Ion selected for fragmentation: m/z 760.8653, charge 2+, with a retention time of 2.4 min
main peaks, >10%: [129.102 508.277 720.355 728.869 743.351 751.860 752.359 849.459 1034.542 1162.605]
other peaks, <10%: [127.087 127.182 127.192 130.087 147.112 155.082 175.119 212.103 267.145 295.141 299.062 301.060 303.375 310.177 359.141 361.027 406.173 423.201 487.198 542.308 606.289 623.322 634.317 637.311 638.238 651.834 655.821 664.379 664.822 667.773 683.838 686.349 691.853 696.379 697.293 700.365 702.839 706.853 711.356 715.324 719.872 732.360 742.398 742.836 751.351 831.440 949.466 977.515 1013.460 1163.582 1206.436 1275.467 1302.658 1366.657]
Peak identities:
147.112  y1 +K
310.177  y2 +Y
508.277  y4 +PT
664.379  y5 +R
849.459  y7 +GQ
977.515  y8 +Q
1034.542  y9 +G
1162.605  y10 +Q
1366.657  y12 +GM[Oxidation]
683.838  y12^2
732.360  y13^2 +P
155.082  b2 +GP
212.103  b3 +G
359.141  b4 +M[Oxidation]
487.198  b5 +Q
1013.460  b10
606.289  b12^2 +PT
129.102  y1-H2O
130.087  y1-NH3
1302.658  y12-CH4SO
651.834  y12-CH4SO^2
700.365  y13-CH4SO^2
295.141  b4-CH4SO
423.201  b5-CH4SO
949.466  b10-CH4SO
127.087  a2
728.869  p-CH4SO^2
751.860  p-H2O^2
752.359  p-NH3^2
Match: GPGM[Oxidation]QGQGQRPTYK [99%]
Precursor error: -2.7 ppm
Explained intensity: 67%
Bond coverage: 11 of 13
Order not fixed by the main ion series: G8-Q9, P11-T12

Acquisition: Enzyme: trypsin. The peptide ions were fragmented by HCD.